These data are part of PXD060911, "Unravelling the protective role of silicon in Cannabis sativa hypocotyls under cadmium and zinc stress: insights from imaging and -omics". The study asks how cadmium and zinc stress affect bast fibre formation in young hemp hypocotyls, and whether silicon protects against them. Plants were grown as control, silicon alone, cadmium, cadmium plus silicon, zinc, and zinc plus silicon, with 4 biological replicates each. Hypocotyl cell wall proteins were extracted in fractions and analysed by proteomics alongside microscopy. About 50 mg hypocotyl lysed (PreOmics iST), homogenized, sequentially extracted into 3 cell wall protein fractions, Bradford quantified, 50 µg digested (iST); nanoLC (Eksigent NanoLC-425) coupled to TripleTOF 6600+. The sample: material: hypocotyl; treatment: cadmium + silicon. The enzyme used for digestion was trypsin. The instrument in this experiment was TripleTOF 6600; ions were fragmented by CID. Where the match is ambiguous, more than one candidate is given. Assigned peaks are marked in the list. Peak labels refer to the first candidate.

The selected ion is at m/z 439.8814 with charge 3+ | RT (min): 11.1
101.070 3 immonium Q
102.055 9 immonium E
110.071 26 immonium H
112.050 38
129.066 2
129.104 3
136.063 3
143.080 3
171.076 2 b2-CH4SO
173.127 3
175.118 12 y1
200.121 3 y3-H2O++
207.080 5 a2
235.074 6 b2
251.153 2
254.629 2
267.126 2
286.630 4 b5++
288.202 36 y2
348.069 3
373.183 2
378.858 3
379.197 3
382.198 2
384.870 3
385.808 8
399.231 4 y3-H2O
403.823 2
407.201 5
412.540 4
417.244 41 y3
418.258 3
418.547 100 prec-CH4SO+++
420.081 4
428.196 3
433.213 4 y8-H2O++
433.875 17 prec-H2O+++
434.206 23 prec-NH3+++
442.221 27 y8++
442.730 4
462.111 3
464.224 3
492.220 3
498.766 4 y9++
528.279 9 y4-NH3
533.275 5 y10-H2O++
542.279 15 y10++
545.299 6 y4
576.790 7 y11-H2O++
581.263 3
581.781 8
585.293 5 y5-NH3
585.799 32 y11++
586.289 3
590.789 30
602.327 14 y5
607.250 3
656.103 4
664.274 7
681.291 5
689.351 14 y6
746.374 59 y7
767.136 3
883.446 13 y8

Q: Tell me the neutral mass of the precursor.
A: With 1.00728 as the proton mass, (m/z − 1.00728) × 3 = 1316.622 Da.

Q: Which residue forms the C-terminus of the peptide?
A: Arginine, R.

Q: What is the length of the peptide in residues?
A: The peptide is 12 residues long.

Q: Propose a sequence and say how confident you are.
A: M[+15.9949]SSIHGSGQEIR
Conf.: 0.99